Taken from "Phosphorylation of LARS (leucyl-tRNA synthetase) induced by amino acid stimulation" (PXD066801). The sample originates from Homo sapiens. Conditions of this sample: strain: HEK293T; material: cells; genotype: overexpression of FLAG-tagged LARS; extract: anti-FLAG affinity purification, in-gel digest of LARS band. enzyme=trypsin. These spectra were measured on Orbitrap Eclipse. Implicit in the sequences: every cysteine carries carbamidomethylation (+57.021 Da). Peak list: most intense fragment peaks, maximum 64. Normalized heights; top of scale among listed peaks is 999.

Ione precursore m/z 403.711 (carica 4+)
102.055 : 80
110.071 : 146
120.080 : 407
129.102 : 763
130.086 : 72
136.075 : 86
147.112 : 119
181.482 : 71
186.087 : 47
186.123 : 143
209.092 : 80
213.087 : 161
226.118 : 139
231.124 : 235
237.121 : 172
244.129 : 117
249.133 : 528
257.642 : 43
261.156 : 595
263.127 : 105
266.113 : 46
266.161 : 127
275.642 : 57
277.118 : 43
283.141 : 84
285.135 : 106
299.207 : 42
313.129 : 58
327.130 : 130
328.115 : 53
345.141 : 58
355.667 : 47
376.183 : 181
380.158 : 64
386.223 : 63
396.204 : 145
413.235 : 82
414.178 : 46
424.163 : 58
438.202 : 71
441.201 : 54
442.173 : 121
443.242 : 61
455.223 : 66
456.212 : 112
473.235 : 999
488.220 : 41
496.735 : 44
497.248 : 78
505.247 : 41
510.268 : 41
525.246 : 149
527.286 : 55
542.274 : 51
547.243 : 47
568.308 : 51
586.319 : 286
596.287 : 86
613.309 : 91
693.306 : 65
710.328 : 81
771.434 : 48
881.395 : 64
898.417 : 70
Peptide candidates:
  KHFEANNGKLPDNK: very strong
Modified residues: none; Calculated mass: 1610.8165 Da; Bonds covered: 11 of 13; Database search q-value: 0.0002; Protein: Leucine--tRNA ligase, cytoplasmic (LARS1, Q9P2J5); Residues: 957-970; Protein's organism: Homo sapiens; Precursor neutral mass: 1610.815 Da
Annotated peaks: imm E = 102.06 | imm H = 110.07 | imm F = 120.08 | y1-H2O = 129.10 | y1-NH3 = 130.09 | y1 = 147.11 | internal AN = 186.09 | internal GK = 186.12 | internal PD = 213.09 | y4++ = 237.12 | y2-NH3 = 244.13 | b2-NH3 = 249.13 | y2 = 261.16 | b4-NH3++ = 263.13 | b2 = 266.16 | internal FE = 277.12 | internal HF = 285.14 | internal GKL = 299.21 | internal PDN = 327.13 | b6-NH3++ = 355.67 | y3 = 376.18 | y7++ = 386.22 | b3-NH3 = 396.20 | internal HFE = 414.18 | b8-NH3++ = 441.20 | y8++ = 443.24 | y4-H2O = 455.22 | y4-NH3 = 456.21 | y4 = 473.24 | b9-NH3++ = 505.25 | b4-NH3 = 525.25 | b4 = 542.27 | y5-H2O = 568.31 | y5 = 586.32 | b5-NH3 = 596.29 | b5 = 613.31 | b6-NH3 = 710.33 | y7 = 771.43 | b8-NH3 = 881.40 | b8 = 898.42